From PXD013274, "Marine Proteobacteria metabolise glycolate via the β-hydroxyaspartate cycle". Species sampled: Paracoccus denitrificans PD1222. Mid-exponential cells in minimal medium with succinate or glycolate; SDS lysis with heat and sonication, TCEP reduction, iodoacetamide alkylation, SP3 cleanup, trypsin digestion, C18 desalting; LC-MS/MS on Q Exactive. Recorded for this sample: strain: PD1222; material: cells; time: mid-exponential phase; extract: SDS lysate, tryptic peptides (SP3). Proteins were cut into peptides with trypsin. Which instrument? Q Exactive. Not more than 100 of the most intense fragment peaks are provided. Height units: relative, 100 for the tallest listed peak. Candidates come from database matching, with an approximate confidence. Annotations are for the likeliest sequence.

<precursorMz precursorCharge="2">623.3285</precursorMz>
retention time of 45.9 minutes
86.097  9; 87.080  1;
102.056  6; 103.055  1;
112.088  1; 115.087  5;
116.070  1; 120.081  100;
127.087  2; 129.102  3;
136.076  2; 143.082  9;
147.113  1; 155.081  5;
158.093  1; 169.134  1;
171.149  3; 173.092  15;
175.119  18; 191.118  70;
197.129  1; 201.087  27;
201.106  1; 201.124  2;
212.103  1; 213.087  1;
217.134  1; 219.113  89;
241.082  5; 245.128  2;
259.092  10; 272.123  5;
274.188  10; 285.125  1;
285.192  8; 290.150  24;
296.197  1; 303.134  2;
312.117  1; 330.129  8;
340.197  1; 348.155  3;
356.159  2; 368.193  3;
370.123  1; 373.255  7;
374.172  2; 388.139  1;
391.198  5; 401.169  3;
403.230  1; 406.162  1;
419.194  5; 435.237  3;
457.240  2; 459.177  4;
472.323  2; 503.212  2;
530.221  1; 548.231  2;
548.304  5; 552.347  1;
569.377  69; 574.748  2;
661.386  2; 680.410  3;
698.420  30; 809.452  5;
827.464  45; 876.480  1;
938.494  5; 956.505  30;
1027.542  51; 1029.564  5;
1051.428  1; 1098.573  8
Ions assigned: 175.119 y(1), 274.188 y(2), 373.255 y(3), 472.323 y(4), 569.377 y(5), 285.192 y(5)++, 698.420 y(6), 827.464 y(7), 956.505 y(8), 1027.542 y(9), 1098.573 y(10), 219.113 b(2), 290.150 b(3), 419.194 b(4), 548.231 b(5), 158.093 y(1)-NH3, 552.347 y(5)-NH3, 680.410 y(6)-H2O, 809.452 y(7)-H2O, 938.494 y(8)-H2O, 530.221 b(5)-H2O, 191.118 a(2), 391.198 a(4), 115.087 int(AA-CO), 143.082 int(AA), 169.134 int(PV-CO), 173.092 int(AE-CO), 197.129 int(PV), 201.087 int(AE), 241.082 int(EE-H2O), 259.092 int(EE), 272.123 int(AAE), 296.197 int(PVV), 312.117 int(AEE-H2O), 330.129 int(AEE), 401.169 int(AAEE), 102.056 immonium E, 112.088 immonium R-NH3, 120.081 immonium F
Best match: FAAEEEPVVVR
Certainty: 99%
Molecular formula: C56H88N14O18
Calculated monoisotopic mass: 1244.6401 Da
Share of listed intensity explained: 89%
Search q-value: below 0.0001
Source protein: Precorrin-8X methylmutase (Pden_2534, A1B527)
Residues: 29-39
Neutral mass: 1244.642 Da
Order not fixed by the main ion series: none